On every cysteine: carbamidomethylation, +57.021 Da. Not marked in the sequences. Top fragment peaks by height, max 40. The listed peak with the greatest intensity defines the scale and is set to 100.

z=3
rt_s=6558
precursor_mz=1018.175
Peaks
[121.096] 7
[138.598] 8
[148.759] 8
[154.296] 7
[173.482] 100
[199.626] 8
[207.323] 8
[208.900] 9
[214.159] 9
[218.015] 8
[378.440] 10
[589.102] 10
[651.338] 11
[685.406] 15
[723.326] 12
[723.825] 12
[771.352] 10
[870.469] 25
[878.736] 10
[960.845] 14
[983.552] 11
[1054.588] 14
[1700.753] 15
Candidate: [Acetyl]-AAPM[Oxidation]TPAARPEDYEAALNAALADVPELAR
Match confidence: toss-up
Neutral mass: 3051.503 Da
Fragment ions:
y8: 870.469
b16: 1700.753
y10: 1054.588
y9: 983.552

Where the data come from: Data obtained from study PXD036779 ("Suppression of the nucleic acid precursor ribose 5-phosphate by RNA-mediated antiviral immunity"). Biological source: Homo sapiens. Sample details: strain: HEK293 (PKR suppressed); material: cells; time: 48 h after transfection; extract: GFP-Trap pull-down, tryptic digest. Cleaved with trypsin. Recorded on Orbitrap Fusion.